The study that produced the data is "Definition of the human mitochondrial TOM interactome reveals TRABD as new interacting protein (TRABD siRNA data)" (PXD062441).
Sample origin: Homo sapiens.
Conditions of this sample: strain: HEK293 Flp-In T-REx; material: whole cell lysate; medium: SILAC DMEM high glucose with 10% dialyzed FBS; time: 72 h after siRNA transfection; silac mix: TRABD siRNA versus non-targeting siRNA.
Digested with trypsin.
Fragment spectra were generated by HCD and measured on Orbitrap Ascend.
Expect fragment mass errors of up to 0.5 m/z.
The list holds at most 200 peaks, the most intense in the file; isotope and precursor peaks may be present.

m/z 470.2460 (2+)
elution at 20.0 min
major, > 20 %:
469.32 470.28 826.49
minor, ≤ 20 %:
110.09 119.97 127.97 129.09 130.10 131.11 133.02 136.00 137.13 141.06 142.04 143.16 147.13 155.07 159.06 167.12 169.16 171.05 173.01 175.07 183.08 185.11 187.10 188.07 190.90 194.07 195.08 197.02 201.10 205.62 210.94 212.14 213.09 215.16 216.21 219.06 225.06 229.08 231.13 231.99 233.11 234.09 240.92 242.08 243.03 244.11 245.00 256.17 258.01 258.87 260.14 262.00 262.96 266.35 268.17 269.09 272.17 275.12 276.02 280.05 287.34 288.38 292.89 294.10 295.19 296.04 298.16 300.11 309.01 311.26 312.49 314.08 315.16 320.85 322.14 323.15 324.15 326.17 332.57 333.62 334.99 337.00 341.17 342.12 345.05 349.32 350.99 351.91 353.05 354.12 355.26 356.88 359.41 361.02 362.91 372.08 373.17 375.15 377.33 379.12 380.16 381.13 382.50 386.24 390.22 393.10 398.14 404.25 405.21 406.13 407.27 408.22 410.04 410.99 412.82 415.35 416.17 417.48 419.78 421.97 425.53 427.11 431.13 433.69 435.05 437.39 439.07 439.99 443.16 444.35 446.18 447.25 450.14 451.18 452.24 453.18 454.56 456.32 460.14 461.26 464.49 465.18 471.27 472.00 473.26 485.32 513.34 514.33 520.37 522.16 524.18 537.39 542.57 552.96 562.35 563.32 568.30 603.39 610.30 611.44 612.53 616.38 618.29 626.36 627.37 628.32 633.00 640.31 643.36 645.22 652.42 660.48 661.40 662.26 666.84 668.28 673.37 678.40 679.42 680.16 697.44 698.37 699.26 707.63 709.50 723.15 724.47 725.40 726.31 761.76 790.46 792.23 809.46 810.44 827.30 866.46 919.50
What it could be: {"ELEVAEGGK(+8)": "99%"}
Elemental formula: C33[13C]6H66N8[15N]2O16 | Calculated mass: 938.4800 Da | Mass error: -2.7 ppm | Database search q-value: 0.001 | Precursor neutral mass: 938.477 Da | Order not fixed by the main ion series: E1-L2, V4-A5
Fragment annotation: 215.16: a2; 269.09: y3; 697.44: y7; 568.30: y6; 354.12: b3-H2O; 137.13: y1-H2O; 398.14: y4; 225.06: b2-H2O; 155.07: y1; 461.26: prec-H2O^2+; 212.14: y2; 243.03: b2; 355.26: b3-H2O iso1; 372.08: b3